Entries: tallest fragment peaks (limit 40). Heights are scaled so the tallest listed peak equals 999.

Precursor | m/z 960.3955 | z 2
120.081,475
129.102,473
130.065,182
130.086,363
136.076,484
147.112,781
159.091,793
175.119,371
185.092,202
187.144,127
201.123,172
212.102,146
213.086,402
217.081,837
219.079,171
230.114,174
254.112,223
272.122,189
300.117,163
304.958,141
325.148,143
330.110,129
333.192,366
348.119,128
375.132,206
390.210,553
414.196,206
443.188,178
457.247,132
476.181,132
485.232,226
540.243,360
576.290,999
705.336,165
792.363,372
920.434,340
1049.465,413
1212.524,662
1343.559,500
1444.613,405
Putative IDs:
- TN(deam)MQTMYEQSEWGWK, probability 98%
Mods: deamidation on N2
Error: -5.3 ppm
Share of listed intensity explained: 70%
Bond coverage: 13 of 14
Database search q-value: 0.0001
Protein's organism: Mus musculus
Residues the ladder does not order: T1-N2
Peak identities: y1-H2O+ = 129.102; y1-NH3+ = 130.086; imm(Y) = 136.076; y1+ = 147.112; imm(W) = 159.091; internal-QT-H2O = 212.102; b2+ = 217.081; internal-QT = 230.114; b3-H2O+ = 330.110; y2+ = 333.192; b3+ = 348.119; internal-N(deam)MQ = 375.132; y3+ = 390.210; b4+ = 476.181; y4+ = 576.290; y5+ = 705.336; y6+ = 792.363; y7+ = 920.434; y8+ = 1049.465; y9+ = 1212.524; y10+ = 1343.559; y11+ = 1444.613

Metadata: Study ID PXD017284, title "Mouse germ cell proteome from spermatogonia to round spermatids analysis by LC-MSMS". The specimen is from Mus musculus. Experimental condition: material: male germ cells; time: round spermatids; fraction: fraction 1. Protein digestion was performed with trypsin. Peptides were fragmented with HCD and the spectra were recorded on Q Exactive HF.